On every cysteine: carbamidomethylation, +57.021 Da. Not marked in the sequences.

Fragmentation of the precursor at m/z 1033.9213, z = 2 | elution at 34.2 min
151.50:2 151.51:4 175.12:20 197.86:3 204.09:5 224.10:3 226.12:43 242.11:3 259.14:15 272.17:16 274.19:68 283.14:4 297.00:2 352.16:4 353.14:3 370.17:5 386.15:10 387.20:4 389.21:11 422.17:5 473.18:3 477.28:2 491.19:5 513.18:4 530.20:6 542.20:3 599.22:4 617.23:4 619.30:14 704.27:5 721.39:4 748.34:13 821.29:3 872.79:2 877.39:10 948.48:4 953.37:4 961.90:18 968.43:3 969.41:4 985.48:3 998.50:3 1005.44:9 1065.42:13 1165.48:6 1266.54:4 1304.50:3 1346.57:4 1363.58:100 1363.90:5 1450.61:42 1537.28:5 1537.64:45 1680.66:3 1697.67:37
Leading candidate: SGPQCSSPTCQEETEDVR (0.99)
Formula: C79H127N25O36S2
Mass error: -1.8 ppm
Explained intensity: 80%
Cleavages seen: 15 of 17
Protein match: Palmdelphin (Palmd, Q9JHU2)
Observed mass: 2065.828 Da
Order not shown by the fragments: S1-G2, T14-E15
Ions assigned: 175.12 is y1, 274.19 is y2, 389.21 is y3, 619.30 is y5, 748.34 is y6, 877.39 is y7, 1005.44 is y8, 1165.48 is y9, 1266.54 is y10, 1363.58 is y11, 1450.61 is y12, 1537.64 is y13, 1697.67 is y14, 961.90 is y16^2+, 242.11 is b3, 370.17 is b4, 530.20 is b5, 617.23 is b6, 704.27 is b7, 1680.66 is y14-NH3, 953.37 is y16-NH3^2+, 224.10 is b3-H2O, 352.16 is b4-H2O, 353.14 is b4-NH3, 513.18 is b5-NH3, 599.22 is b6-H2O, 226.12 is internal-PQ, 283.14 is internal-GPQ, 386.15 is internal-PQC, 473.18 is internal-PQCS

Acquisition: Species sampled: Mus musculus. The digest was prepared with trypsin. The mass spectrometer used was Q Exactive Plus, with HCD as the fragmentation method.